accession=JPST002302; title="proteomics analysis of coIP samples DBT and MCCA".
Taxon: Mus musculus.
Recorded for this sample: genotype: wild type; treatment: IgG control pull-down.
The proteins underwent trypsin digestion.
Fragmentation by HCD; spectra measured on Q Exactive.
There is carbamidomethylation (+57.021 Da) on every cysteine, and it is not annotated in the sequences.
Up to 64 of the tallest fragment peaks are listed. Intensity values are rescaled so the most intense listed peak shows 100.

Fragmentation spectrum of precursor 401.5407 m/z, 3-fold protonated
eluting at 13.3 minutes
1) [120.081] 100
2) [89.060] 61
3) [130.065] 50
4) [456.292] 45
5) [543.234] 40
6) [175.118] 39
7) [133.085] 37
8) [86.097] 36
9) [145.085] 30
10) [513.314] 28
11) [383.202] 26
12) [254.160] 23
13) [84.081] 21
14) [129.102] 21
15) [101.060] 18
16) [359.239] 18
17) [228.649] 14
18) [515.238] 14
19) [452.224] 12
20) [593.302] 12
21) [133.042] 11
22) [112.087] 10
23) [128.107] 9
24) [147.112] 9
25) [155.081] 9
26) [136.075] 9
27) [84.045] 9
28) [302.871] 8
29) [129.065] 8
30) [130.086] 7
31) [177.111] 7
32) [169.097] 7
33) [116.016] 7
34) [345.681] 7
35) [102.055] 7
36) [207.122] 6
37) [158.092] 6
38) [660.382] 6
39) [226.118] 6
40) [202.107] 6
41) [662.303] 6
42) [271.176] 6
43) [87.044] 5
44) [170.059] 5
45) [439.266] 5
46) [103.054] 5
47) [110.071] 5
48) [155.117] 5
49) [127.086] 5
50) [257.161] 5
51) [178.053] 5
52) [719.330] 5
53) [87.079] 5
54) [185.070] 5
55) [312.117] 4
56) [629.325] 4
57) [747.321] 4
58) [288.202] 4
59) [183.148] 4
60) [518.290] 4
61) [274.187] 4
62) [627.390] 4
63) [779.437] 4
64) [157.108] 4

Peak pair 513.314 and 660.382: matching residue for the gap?
They sit 147.068 apart, and that matches phenylalanine (F) (residue mass 147.068).

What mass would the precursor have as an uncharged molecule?
1201.600 Da [(m/z − 1.00728) × 3].

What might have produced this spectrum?
1) RPECFGPALR 99%

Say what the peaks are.
120.081: imm F | 456.292: y4 | 543.234: b4 | 175.118: y1 | 86.097: imm L/I | 513.314: y5 | 383.202: b3 | 254.160: b2 | 359.239: y3 | 228.649: y4^2+ | 515.238: y9-17^2+ | 133.042: imm C(cam) | 112.087: imm R-17 | 155.081: internal GP | 84.045: imm E-18 | 169.097: internal PA | 102.055: imm E | 158.092: y1-17 | 660.382: y6 | 226.118: internal GPA | 271.176: y2-17 | 439.266: y4-17 | 127.086: internal GP-28 | 257.161: y5^2+ | 719.330: a6 | 747.321: b6 | 288.202: y2 | 157.108: y1-18